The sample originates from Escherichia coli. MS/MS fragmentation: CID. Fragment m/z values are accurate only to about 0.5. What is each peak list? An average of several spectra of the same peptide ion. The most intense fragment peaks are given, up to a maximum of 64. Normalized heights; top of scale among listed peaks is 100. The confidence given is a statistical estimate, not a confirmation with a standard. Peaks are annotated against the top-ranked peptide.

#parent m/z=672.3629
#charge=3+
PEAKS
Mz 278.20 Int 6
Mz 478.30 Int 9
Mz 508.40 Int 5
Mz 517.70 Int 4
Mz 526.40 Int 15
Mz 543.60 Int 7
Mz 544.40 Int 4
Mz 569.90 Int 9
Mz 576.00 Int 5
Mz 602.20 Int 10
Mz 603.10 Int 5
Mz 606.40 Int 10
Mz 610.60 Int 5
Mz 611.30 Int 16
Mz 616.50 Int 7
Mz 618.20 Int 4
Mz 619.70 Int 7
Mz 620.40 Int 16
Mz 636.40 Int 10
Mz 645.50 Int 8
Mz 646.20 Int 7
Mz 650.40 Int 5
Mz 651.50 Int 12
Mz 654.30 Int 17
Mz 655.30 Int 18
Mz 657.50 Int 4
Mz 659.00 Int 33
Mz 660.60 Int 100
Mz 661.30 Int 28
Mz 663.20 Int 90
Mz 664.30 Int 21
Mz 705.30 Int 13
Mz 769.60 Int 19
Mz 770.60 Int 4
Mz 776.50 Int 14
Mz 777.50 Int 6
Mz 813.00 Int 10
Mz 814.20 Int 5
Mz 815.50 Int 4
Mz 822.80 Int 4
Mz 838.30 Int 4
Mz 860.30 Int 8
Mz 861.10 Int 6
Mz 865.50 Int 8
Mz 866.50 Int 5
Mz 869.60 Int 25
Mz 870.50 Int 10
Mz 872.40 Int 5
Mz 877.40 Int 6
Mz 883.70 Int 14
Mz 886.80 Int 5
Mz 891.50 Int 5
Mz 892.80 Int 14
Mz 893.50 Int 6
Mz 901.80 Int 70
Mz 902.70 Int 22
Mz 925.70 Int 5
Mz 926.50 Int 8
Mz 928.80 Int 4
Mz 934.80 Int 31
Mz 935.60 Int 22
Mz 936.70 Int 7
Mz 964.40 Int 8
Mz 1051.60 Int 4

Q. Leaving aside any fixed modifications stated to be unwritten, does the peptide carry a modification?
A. Modifications to report: none.

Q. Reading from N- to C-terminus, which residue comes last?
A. That is lysine (K).

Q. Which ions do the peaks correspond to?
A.
278.20: y2 +MK
478.30: y4 +SL
606.40: y5 +Q
663.20: y6 +G
776.50: y7 +L
877.40: y8 +T
576.00: y10++ +WS
815.50: y14++
901.80: y16++ +GD
865.50: b8
1051.60: b9 +W
526.40: b9++
569.90: b10++ +S
620.40: b11++ +T
705.30: b13++ +LG
769.60: b14++ +Q
813.00: b15++ +S
869.60: b16++ +L
934.80: b17++ +M
611.30: a6 or b11-H2O++
664.30: y6 M+1
777.50: y7 M+1
866.50: b8 M+1

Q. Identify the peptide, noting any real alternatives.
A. NVGDRPLLWSTLGQSLMK (0.99)

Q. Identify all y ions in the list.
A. y2, y4, y5, y6, y7, y8, y10, y14 and y16.

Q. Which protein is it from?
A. Protein HemY (hemY, P0ACB7), residues 323 to 340.

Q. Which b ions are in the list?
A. b8, b9, b10, b11, b13, b14, b15, b16 and b17.

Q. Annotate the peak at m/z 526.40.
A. m/z 526.40 = b9++; the first 9 residues (NVGDRPLLW), charge 2+.